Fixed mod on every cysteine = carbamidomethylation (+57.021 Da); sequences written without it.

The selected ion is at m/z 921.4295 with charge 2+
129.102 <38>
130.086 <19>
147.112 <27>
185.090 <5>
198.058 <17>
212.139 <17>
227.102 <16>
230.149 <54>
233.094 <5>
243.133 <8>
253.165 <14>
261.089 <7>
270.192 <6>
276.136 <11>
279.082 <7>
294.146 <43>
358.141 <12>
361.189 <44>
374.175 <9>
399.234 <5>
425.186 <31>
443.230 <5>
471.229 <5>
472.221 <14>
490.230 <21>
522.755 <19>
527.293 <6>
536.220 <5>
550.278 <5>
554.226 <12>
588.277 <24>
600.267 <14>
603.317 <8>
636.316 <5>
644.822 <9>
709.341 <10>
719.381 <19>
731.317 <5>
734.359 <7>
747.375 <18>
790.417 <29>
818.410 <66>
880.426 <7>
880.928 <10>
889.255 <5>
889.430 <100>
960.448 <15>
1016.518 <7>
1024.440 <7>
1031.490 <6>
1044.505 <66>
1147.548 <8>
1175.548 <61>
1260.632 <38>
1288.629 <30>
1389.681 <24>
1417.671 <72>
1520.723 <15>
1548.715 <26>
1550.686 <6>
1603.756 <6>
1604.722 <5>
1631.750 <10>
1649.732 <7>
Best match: LREQGYAPEMIEMM(ox)K - near certain
Formula: C78H128N20O25S3; Theoretical neutral mass: 1840.8522 Da; Precursor error: -4.2 ppm; Backbone bonds with an ion: 11 of 14; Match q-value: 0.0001
Fragment ions:
129.102 <38> y1-H2O+
130.086 <19> y1-NH3+
147.112 <27> y1+
185.090 <5> ?
198.058 <17> ?
212.139 <17> ?
227.102 <16> int. PE
230.149 <54> y2-CH4SO+
233.094 <5> int. EM-CO
243.133 <8> int. IE
253.165 <14> b2-NH3+
261.089 <7> int. EM
270.192 <6> b2+
276.136 <11> y2-H2O+
279.082 <7> int. MM(ox)
294.146 <43> y2+
358.141 <12> int. PEM
361.189 <44> y3-CH4SO+
374.175 <9> int. EMI
399.234 <5> b3+
425.186 <31> y3+
443.230 <5> ?
471.229 <5> int. REQG
472.221 <14> ?
490.230 <21> y4-CH4SO+
522.755 <19> b9++
527.293 <6> b4+
536.220 <5> y4-H2O+
550.278 <5> ?
554.226 <12> y4+
588.277 <24> b10++
600.267 <14> int. PEMIE
603.317 <8> y5-CH4SO+
636.316 <5> ?
644.822 <9> b11++
709.341 <10> b12++
719.381 <19> a6+
731.317 <5> ?
734.359 <7> y6-CH4SO+
747.375 <18> b6+
790.417 <29> a7+
818.410 <66> b7+
880.426 <7> ?
880.928 <10> ?
889.255 <5> ?
889.430 <100> prec-CH4SO++
960.448 <15> y8-CH4SO+
1016.518 <7> ?
1024.440 <7> y8+
1031.490 <6> y9-CH4SO+
1044.505 <66> b9+
1147.548 <8> a10+
1175.548 <61> b10+
1260.632 <38> a11+
1288.629 <30> b11+
1389.681 <24> a12+
1417.671 <72> b12+
1520.723 <15> a13+
1548.715 <26> b13+
1550.686 <6> ?
1603.756 <6> ?
1604.722 <5> ?
1631.750 <10> b14-CH4SO+
1649.732 <7> ?

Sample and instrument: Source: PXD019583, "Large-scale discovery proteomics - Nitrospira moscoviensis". The sample was obtained from Nitrospira moscoviensis. Sample details: run type: fraction series; strain: M-1; genome: NZ_CP011801.1; material: cells; medium: NOB mineral salts medium with nitrite; setting: membrane bioreactor, steady state; extract: soluble protein fraction, high pH reversed-phase fractionated; fraction: high pH fraction 4. Proteolytic enzyme: trypsin. Data were collected on Q Exactive.